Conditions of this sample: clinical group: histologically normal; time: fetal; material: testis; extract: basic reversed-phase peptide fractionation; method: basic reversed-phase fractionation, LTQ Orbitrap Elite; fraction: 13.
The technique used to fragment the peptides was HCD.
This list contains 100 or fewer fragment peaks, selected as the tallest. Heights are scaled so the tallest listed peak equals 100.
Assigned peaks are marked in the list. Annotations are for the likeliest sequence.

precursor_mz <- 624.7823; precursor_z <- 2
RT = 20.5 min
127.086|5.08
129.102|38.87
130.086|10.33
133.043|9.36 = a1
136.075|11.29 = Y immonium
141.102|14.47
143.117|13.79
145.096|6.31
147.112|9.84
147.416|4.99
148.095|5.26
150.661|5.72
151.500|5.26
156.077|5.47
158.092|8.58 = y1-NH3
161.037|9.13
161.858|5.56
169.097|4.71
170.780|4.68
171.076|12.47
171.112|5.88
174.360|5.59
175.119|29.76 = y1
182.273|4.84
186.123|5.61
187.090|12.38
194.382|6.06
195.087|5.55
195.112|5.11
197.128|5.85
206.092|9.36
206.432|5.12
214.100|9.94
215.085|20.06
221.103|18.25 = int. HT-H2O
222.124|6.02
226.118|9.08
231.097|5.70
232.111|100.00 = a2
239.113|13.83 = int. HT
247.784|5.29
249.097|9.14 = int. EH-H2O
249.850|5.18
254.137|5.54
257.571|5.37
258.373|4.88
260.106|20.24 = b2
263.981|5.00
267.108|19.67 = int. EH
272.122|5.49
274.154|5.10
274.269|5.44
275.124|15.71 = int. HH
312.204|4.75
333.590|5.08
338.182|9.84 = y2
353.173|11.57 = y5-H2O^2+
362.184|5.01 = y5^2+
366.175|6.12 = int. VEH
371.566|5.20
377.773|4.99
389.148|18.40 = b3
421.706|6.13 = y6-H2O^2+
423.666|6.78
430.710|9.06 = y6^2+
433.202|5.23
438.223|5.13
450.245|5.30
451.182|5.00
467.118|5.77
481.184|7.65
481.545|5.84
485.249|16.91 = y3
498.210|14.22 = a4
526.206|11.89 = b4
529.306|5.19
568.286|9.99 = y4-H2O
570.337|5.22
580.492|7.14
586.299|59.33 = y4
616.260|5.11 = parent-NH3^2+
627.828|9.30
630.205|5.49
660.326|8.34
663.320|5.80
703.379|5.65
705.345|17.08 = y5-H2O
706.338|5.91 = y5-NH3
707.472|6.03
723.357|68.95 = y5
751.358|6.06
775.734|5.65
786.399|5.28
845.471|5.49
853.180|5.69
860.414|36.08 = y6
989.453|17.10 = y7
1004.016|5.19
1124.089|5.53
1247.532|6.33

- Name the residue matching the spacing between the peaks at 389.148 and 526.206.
  Here the gap is 137.058, a match for histidine (H) with its residue mass of 137.059.

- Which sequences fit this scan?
  1) C[Carbamidomethyl]VEHHTFYR, almost certain